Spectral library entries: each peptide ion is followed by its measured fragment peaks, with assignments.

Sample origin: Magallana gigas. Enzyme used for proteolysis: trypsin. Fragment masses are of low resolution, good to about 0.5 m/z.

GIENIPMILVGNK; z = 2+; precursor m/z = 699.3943
318.30(5%) "y_3"
397.29(3%) "b_4-NH3"
414.23(3%) "b_4"
417.37(4%) "y_4"
482.32(5%)
499.31(6%) "a_5"
510.30(19%) "b_5-NH3"
527.30(34%) "b_5"
528.27(4%) "b_5 iso1"
530.33(5%) "y_5"
560.12(4%)
560.98(5%)
576.22(19%)
576.95(14%)
614.53(7%) "y_11^2"
643.41(5%) "y_6"
681.56(8%)
682.46(4%)
687.99(3%)
690.09(7%)
690.90(3%)
711.58(3%)
768.10(4%)
789.68(3%)
811.71(8%)
854.57(3%) "y_8-NH3"
855.79(3%)
860.81(5%)
861.51(4%)
865.20(4%)
868.46(5%) "b_8"
871.56(100%) "y_8"
872.52(24%) "y_8 iso1"
877.14(3%)
908.58(4%)
925.69(16%)
981.51(3%) "b_9"
984.57(4%) "y_9"
1080.57(7%) "b_10"
1098.61(5%) "y_10"
Reliability: secure, 99%

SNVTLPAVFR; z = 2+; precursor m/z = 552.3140
202.05(16%) "b_2"
233.06(5%)
251.23(3%)
273.21(3%) "a_3"
279.17(9%)
301.23(19%) "b_3"
322.29(6%) "y_2"
384.28(3%) "b_4-H2O"
385.25(4%) "b_4-NH3"
402.24(10%) "b_4"
413.86(4%)
442.28(3%)
452.00(5%) "y_8^2"
480.31(5%)
481.25(3%)
493.30(13%)
497.28(35%) "b_5-H2O"
498.28(16%)
499.29(4%)
515.26(36%) "b_5"
516.29(8%) "b_5 iso1"
525.82(29%)
534.61(4%)
543.57(39%) "prec-H2O^2"
589.38(100%) "y_5"
590.40(24%) "y_5 iso1"
591.59(3%)
606.42(3%)
612.25(6%) "b_6"
663.44(12%)
693.57(5%)
702.44(21%) "y_6"
703.46(7%) "y_6 iso1"
765.42(3%) "b_8-NH3"
782.50(4%) "b_8"
803.52(60%) "y_7"
804.52(21%) "y_7 iso1"
826.45(23%)
902.57(16%) "y_8"
903.59(6%) "y_8 iso1"
Reliability: secure, 99%